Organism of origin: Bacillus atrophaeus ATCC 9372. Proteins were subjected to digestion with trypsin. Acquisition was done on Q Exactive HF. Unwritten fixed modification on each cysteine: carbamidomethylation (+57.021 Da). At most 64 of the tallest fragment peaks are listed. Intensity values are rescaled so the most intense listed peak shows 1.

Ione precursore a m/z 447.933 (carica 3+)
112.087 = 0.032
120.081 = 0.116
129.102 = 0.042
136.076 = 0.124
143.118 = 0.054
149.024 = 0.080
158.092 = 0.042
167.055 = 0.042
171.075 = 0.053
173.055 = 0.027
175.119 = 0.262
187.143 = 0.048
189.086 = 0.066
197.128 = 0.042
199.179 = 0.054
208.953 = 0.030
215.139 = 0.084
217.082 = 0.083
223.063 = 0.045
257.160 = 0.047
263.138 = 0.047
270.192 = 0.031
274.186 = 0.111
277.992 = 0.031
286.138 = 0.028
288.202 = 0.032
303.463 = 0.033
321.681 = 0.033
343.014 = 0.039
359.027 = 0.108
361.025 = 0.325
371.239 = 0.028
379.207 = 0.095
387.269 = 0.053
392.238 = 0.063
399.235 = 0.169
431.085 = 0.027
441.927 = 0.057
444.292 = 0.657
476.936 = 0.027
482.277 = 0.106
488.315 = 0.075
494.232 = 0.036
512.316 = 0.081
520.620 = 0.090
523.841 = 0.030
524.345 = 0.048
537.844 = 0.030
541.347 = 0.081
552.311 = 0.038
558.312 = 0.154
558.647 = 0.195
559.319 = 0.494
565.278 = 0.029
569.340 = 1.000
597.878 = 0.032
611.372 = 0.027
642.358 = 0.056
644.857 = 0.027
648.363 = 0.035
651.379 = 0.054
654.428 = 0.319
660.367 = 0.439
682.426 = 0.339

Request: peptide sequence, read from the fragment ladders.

The precursor, m/z 447.933 with charge state 3+, has neutral mass 1340.777 Da.

y ladder, read from the C-terminal end, beginning with water plus a proton (19.018):
y1 175.119: +156.101 = R
y2 274.186: +99.067 = V
y3 387.269: +113.083 = L/I
y4 444.292: +57.023 = G
y5 559.319: +115.027 = D
y6 660.367: +101.048 = T
Last y ion to whole peptide (MH+): 681.42 = a gap, left open

The b series is read from the N-terminus and starts from a proton (1.007):
b2 270.192: +269.185 = a gap, perhaps L/I + R
b3 399.235: +129.043 = E
b4 512.316: +113.081 = L/I
b5 569.340: +57.024 = G
b6 682.426: +113.086 = L/I

What the steps support is (269.185 Da)ELGLTDGLVR; they leave the rest open. L stands for leucine or isoleucine, which have the same mass.

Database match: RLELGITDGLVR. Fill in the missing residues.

Gap 269.185 -> RL (269.185)
The peptide's calculated mass is 1340.778 Da.

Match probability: 99%
Fragment ions: 175.12 is y1 +R, 274.19 is y2 +V, 387.27 is y3 +L, 444.29 is y4 +G, 559.32 is y5 +D, 660.37 is y6 +T, 270.19 is b2 +RL, 399.24 is b3 +E, 512.32 is b4 +L, 569.34 is b5 +G, 682.43 is b6 +I, 392.24 is b7^2+ +T, 158.09 is y1-NH3, 257.16 is y2-NH3, 642.36 is y6-H2O, 321.68 is y6-H2O^2+, 552.31 is b5-NH3, 371.24 is a3, 541.35 is a5, 654.43 is a6, 441.93 is precursor-H2O^3+, 173.06 is int. DG, 187.14 is int. IT-CO, 189.09 is int. TD-CO, 197.13 is int. IT-H2O, 215.14 is int. IT, 217.08 is int. TD, 286.14 is int. DGL, 112.09 is imm R-NH3